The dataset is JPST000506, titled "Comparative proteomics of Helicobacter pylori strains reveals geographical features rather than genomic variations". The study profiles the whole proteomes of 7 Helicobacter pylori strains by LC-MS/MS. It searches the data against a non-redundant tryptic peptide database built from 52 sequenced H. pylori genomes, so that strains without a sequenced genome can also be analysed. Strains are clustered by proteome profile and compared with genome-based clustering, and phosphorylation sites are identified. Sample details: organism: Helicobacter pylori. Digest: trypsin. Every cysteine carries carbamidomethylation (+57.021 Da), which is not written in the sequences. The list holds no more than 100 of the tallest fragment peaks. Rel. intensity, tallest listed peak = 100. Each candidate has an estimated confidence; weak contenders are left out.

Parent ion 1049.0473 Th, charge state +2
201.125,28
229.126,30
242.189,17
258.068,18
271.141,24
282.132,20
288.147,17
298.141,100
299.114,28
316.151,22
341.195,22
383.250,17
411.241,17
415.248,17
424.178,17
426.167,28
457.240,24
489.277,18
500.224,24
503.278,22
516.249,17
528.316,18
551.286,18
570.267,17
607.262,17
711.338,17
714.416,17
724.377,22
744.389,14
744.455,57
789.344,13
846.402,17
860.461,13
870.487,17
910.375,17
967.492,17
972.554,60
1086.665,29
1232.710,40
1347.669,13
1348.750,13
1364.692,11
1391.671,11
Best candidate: DLSLSAYDFLIDKIDQIK (probable, 90%)
Formula: C96H153N21O31; Precursor mass error: -11.5 ppm; Share of listed intensity explained: 35%; Bond coverage: 5 of 17; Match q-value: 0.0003
Identified fragments: 298.141: b3-H2O; 972.554: y8; 744.455: y6; 1232.710: y10; 201.125: a2; 316.151: b3; 503.278: y4; 967.492: b17-NH3(2+)